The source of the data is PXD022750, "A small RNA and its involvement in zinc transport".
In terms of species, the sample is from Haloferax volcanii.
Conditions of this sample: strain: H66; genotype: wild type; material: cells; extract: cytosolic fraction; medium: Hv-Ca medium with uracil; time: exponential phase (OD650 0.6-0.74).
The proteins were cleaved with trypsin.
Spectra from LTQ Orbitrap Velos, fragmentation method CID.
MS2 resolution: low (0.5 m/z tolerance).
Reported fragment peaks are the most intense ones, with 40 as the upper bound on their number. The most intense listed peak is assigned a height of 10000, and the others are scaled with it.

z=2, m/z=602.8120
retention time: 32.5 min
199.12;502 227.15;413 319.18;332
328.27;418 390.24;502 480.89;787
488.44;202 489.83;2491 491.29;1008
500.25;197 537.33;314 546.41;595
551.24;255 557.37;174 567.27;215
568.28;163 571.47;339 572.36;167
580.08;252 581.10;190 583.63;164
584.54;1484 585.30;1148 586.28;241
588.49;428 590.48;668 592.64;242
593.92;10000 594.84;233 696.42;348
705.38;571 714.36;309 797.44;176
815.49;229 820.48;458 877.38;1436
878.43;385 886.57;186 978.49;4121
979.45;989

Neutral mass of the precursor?
Using (m/z − 1.00728) × 2, the mass is 1203.609 Da.

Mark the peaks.
319.18 y3 +GSR, 390.24 y4 +A, 491.29 y5 +T, 590.48 y6 +V, 705.38 y7 +D, 820.48 y8 +D, 877.38 y9 +G, 978.49 y10 +T, 489.83 y10(2+), 546.41 y11(2+) +L, 227.15 b2 +LL, 328.27 b3 +T, 500.25 b5 +GD, 714.36 b7 +DV, 815.49 b8 +T, 886.57 b9 +A, 537.33 y11-H2O(2+), 696.42 b7-H2O, 797.44 b8-H2O, 199.12 a2, 593.92 precursor-H2O(2+), 878.43 y9 iso1, 979.45 y10 iso1

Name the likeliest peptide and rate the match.
LLTGDDVTAGSR
How sure: almost certain, 99%
Alternatives: n/a